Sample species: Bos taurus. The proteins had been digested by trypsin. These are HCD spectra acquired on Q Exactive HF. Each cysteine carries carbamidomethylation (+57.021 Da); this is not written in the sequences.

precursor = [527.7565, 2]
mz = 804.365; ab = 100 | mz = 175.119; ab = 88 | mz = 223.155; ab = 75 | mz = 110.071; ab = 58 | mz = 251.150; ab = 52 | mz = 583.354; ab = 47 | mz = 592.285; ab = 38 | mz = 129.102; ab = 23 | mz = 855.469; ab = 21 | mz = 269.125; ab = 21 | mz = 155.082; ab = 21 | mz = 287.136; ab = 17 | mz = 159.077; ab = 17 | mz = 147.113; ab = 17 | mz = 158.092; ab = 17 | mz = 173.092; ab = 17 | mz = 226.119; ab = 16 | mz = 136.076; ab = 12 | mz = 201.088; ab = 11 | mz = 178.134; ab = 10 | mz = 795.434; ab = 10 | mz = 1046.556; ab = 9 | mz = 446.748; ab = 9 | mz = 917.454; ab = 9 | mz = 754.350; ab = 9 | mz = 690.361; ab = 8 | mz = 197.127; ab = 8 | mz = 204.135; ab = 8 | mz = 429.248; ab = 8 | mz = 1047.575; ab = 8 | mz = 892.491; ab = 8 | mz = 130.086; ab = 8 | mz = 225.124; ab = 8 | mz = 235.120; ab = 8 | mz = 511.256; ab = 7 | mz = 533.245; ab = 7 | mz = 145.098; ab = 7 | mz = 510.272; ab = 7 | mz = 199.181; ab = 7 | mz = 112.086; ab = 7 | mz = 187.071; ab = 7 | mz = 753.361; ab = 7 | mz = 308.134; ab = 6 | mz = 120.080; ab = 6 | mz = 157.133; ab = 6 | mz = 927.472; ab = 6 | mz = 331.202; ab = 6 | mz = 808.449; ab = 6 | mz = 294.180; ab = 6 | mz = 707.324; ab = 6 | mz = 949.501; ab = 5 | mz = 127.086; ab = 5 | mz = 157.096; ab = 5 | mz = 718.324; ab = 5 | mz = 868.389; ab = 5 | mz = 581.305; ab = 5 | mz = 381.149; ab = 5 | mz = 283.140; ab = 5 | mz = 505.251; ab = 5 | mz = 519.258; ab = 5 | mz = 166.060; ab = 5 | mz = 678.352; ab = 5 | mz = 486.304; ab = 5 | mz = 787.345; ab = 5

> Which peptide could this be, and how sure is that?
- HLPDGSICR, 99%

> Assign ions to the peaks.
110.071 is imm H, 112.086 is imm R-NH3, 158.092 is y1-NH3, 175.119 is y1, 223.155 is a2, 251.150 is b2, 592.285 is y5, 707.324 is y6, 787.345 is y7-NH3, 804.365 is y7, 917.454 is y8

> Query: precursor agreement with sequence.
The m/z calculates to 527.7586, so the error is -3.9 ppm.

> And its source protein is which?
Biphenyl hydrolase like (BPHL, F1MFG7), residues 230 to 238.

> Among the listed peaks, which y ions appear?
y1, y5, y6, y7 and y8.

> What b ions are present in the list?
b2.